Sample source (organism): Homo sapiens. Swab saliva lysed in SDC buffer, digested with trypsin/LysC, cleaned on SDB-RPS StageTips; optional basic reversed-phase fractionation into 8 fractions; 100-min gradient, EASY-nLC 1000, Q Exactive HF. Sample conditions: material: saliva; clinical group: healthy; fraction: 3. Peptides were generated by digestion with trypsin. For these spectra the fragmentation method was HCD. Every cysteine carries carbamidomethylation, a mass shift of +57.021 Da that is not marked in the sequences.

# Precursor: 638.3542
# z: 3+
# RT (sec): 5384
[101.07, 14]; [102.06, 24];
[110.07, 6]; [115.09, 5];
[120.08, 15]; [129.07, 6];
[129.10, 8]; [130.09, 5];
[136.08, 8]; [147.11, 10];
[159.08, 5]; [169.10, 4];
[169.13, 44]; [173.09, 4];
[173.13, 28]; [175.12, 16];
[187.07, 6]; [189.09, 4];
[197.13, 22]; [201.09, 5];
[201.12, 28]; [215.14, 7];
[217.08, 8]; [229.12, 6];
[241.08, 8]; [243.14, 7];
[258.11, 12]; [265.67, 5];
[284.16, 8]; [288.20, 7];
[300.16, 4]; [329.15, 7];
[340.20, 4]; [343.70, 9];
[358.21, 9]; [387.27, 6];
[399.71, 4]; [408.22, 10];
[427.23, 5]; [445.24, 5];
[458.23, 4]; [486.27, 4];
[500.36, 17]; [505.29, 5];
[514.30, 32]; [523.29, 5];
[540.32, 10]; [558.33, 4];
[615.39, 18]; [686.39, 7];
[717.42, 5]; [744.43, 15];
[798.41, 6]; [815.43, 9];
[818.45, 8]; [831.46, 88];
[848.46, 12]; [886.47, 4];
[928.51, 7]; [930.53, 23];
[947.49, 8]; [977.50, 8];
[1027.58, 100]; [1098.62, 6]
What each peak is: 175.12 [y1 +R]; 288.20 [y2 +I]; 387.27 [y3 +V]; 500.36 [y4 +L]; 615.39 [y5 +D]; 744.43 [y6 +E]; 831.46 [y7 +S]; 930.53 [y8 +V]; 1027.58 [y9 +P]; 514.30 [y9++]; 1098.62 [y10 +A]; 201.12 [b2 +TV]; 358.21 [b3 +R[Deamidated]]; 445.24 [b4 +S]; 558.33 [b5 +I]; 686.39 [b6 +Q]; 343.70 [b6++]; 815.43 [b7 +E]; 408.22 [b7++]; 886.47 [b8 +A]; 505.29 [y9-H2O++]; 848.46 [y15-NH3++]; 340.20 [b3-H2O]; 427.23 [b4-H2O]; 540.32 [b5-H2O]; 798.41 [b7-NH3]; 399.71 [b7-NH3++]; 173.13 [a2]; 169.10 [internal-AP]; 169.13 [internal-PV-CO]; 173.09 [internal-EA-CO]; 189.09 [internal-SE-CO]; 197.13 [internal-PV]; 201.09 [internal-EA]; 217.08 [internal-SE]; 229.12 [internal-DL]; 258.11 [internal-QE]; 284.16 [internal-PVS]; 329.15 [internal-QEA]; 458.23 [internal-SIQE]; 486.27 [internal-R[Deamidated]SIQ]; 101.07 [imm Q]; 102.06 [imm E]
Assignment: TVR[Deamidated]SIQEAPVSEDLVIR (high, 99%)
Modifications: citrullination on R3
Chemical formula: C82H141N23O29
Intensity explained: 82%
Cleavages seen: 15 of 16
From protein: Torsin-1A-interacting protein 1 (TOR1AIP1, Q5JTV8)
Location: 176-192
Neutral mass: 1912.041 Da